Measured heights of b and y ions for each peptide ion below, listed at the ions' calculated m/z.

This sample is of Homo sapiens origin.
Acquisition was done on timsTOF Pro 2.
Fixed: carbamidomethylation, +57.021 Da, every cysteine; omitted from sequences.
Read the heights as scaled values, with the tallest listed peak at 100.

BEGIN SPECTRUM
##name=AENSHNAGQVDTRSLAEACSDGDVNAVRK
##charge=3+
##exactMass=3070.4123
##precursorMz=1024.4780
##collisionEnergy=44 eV
|MZ|I(rel)|Annotation|
|:---|:---|:---|
|539.221|34|b5|
|653.264|12|b6|
|734.332|98|b14²⁺|
|781.322|24|b8|
|858.479|100|y8|
|974.979|48|y18²⁺|
|1008.449|73|b10|
|1082.027|64|y20²⁺|
|1220.569|6|y11|
|1267.107|58|y24²⁺|
|1420.649|6|y13|
END SPECTRUM

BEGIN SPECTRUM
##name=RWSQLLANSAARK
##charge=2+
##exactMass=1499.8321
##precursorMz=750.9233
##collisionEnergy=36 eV
|MZ|I(rel)|Annotation|
|:---|:---|:---|
|430.220|44|b3|
|784.446|33|b6|
|1056.558|100|b9|
|1158.659|63|y11|
|1344.738|16|y12|
END SPECTRUM

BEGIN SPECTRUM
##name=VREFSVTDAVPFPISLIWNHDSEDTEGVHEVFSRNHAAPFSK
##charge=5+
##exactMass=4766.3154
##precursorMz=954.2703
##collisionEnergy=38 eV
|MZ|I(rel)|Annotation|
|:---|:---|:---|
|410.222|40|b7²⁺|
|467.735|90|b8²⁺|
|503.254|90|b9²⁺|
|552.788|72|b10²⁺|
|601.314|57|b11²⁺|
|619.320|43|b5|
|620.340|18|y6|
|674.848|53|b12²⁺|
|718.388|37|b6|
|819.436|12|b7|
|934.463|13|b8|
|956.477|90|y17²⁺|
|1005.500|56|b9|
|1064.514|44|y19²⁺|
|1104.568|100|b10|
|1212.621|37|b21²⁺|
|1348.690|22|b12|
END SPECTRUM